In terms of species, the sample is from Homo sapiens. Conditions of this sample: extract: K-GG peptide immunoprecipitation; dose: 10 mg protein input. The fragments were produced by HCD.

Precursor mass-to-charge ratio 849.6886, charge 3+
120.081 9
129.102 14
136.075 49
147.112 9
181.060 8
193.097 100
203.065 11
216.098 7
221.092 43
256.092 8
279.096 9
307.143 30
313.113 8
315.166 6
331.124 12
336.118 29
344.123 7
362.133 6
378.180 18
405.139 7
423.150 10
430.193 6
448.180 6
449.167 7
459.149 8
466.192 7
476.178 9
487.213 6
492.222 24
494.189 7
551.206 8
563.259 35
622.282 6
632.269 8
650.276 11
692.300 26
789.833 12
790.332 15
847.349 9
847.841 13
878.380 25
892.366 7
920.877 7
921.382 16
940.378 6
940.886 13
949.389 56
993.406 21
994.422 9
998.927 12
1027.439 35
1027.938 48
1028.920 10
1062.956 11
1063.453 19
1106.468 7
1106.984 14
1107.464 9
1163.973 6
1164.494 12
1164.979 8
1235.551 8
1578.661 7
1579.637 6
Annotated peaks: 120.081 (imm. F), 136.075 (imm. Y), 193.097 (a2+), 203.065 (internal-DS), 216.098 (internal-SAG), 221.092 (b2+), 279.096 (internal-YD), 331.124 (internal-DSAG), 336.118 (b3+), 405.139 (b4-H2O+), 423.150 (b4+), 476.178 (b5-H2O+), 494.189 (b5+), 551.206 (b6+), 632.269 (b7-H2O+), 650.276 (b7+), 789.833 (y14++), 790.332 (y14++ 13C), 847.349 (y15++), 920.877 (y16++), 940.378 (y17-H2O++), 940.886 (y17-NH3++), 949.389 (y17++), 998.927 (y18++), 1027.439 (y19++), 1027.938 (y19++ 13C), 1028.920 (b20++), 1062.956 (y20++), 1063.453 (y20++ 13C), 1106.468 (y21++), 1107.464 (y9+), 1163.973 (y22++), 1235.551 (y10+), 1578.661 (y14+)
Top candidate: GYDSAGVGFDGGNDKDWEAN[+0.9840]AC[+57.0215]KI (confidence 90%)
Modified residues: deamidation on N20 and carbamidomethylation on C22
Theoretical neutral mass: 2546.0656 Da
Share of listed intensity explained: 62%
Protein: Glutamine--fructose-6-phosphate aminotransferase [isomerizing] 1 (GFPT1, Q06210)
Location: 34-57
Organism: Homo sapiens
Observed mass: 2546.044 Da